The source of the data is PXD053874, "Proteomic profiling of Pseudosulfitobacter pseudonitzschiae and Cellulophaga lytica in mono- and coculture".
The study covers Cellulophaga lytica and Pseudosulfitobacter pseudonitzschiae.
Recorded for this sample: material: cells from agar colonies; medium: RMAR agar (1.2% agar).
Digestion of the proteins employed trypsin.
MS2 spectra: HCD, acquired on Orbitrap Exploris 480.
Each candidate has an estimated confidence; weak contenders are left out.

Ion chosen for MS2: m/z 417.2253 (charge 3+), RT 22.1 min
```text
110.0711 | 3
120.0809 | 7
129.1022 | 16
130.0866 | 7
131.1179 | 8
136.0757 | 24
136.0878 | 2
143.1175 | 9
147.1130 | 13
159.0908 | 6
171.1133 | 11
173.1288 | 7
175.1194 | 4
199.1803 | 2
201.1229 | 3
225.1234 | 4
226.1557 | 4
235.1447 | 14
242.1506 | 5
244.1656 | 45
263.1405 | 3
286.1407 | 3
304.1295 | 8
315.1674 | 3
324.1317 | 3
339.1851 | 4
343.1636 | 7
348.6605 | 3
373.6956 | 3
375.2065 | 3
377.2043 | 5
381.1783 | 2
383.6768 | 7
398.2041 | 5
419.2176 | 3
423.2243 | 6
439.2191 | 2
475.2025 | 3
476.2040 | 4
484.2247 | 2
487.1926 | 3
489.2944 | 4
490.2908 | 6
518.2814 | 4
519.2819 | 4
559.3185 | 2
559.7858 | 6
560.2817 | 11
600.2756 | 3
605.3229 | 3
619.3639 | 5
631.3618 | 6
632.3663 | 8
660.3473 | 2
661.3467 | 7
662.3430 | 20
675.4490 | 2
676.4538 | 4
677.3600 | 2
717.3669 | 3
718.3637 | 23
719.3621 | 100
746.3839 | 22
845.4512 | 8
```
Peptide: LQYVGEHYLK
Confidence in the match: 90%
Calculated mass: 1248.6503 Da
Backbone bonds with an ion: 4 of 9
Organism: Cellulophaga lytica
Measured neutral mass: 1248.654 Da
Order not fixed by the main ion series: L1-Q2, G5-L9
Assignments:
| m/z | ion |
|---|---|
| 110.0711 | immonium H |
| 129.1022 | y1-H2O |
| 130.0866 | y1-NH3 |
| 136.0757 | immonium Y |
| 147.1130 | y1 |
| 225.1234 | b2-NH3 |
| 242.1506 | b2 |
| 286.1407 | VGE internal |
| 324.1317 | GEH internal |
| 373.6956 | y6^2+ |
| 487.1926 | GEHY internal |
| 559.7858 | y9-H2O^2+ |
| 560.2817 | y9-NH3^2+ |
| 746.3839 | y6 |
| 845.4512 | y7 |